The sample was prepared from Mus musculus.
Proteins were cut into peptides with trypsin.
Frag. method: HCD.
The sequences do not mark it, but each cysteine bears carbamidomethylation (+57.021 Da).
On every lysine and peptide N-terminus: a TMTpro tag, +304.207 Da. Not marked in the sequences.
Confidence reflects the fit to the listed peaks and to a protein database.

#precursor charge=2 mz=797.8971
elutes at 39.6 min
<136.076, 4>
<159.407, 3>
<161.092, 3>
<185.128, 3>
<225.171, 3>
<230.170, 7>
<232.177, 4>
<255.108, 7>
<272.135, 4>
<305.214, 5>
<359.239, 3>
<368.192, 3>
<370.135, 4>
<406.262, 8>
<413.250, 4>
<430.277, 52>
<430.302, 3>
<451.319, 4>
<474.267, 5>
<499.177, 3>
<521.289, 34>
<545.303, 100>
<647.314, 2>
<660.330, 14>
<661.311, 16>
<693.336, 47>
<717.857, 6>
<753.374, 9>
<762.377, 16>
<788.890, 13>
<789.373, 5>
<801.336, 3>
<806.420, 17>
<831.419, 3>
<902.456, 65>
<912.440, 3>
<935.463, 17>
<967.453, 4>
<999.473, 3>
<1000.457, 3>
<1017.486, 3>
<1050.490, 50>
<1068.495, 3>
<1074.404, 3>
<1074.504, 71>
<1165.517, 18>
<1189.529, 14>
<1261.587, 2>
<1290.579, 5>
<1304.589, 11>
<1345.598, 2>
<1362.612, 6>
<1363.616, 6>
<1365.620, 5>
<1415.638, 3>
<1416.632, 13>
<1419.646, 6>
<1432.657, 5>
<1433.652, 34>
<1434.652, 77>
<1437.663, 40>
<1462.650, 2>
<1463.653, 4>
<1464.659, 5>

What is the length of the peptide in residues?
12 residues long.

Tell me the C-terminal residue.
A, that is, alanine.

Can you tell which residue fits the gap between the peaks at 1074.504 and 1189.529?
Delta = 115.025; match: aspartate (D) (residue mass 115.027).

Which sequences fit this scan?
TDGDIEDDRLAA - very high

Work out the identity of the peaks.
y2 161.092 | y4 430.277 | y5 545.303 | y6 660.330 | y7 789.373 | y8 902.456 | y9 1017.486 | y10 1074.504 | y11 1189.529 | b1 406.262 | b2 521.289 | b4 693.336 | b5 806.420 | b6 935.463 | b7 1050.490 | b8 1165.517 | b9 2+ 661.311 | b10 2+ 717.857 | b11 2+ 753.374 | y4-NH3 413.250 | y9-H2O 999.473 | y9-NH3 1000.457 | b9-NH3 1304.589 | prec-H2O 2+ 788.890 | internal LA 185.128 | internal DR 272.135 | cleaved tag 305.214